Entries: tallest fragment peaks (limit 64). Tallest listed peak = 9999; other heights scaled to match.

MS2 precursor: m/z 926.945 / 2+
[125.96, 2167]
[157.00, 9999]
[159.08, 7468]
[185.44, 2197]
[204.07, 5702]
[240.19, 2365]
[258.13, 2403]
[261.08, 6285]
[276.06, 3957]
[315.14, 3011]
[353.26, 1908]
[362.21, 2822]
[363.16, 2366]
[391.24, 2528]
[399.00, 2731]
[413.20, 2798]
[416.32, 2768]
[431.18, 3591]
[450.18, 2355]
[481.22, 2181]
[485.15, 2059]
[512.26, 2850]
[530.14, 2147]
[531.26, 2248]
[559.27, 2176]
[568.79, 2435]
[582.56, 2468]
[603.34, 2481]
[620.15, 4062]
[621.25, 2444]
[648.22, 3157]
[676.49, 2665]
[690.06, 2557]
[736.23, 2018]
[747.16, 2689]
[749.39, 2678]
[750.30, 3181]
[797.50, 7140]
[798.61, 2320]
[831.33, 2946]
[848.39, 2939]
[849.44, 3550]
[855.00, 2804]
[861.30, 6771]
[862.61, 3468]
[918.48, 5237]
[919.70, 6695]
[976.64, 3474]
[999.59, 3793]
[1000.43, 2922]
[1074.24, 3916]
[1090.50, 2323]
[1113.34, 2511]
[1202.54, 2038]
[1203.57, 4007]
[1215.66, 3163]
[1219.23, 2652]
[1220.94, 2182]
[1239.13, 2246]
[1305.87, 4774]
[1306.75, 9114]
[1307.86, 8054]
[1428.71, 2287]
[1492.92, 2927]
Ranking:
1) METSVSEIQVETKDEK, probability 0.99
Molecular formula: C76H129N19O32S | Monoisotopic mass: 1851.8772 Da | Explained intensity: 25% | Precursor neutral mass: 1851.875 Da | Order not fixed by the main ion series: S4-V5, S6-I8, T12-K13, E15-K16
Fragment ions:
276.06: y2
391.24: y3
620.15: y5
749.39: y6
848.39: y7
976.64: y8
1305.87: y11
861.30: y15^2
261.08: b2
362.21: b3
258.13: y2-H2O
603.34: y5-NH3
831.33: y7-NH3
431.18: b4-H2O
530.14: b5-H2O
736.23: a7

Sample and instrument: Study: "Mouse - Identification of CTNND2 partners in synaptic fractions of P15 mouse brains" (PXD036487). Species sampled: Mus musculus. The sample: strain: Swiss; material: brain synaptic membrane fraction; time: postnatal day 15. The protein sample was treated with trypsin for digestion. How were the spectra acquired? On Orbitrap Fusion, using HCD. Expect fragment mass errors of up to 0.5 m/z.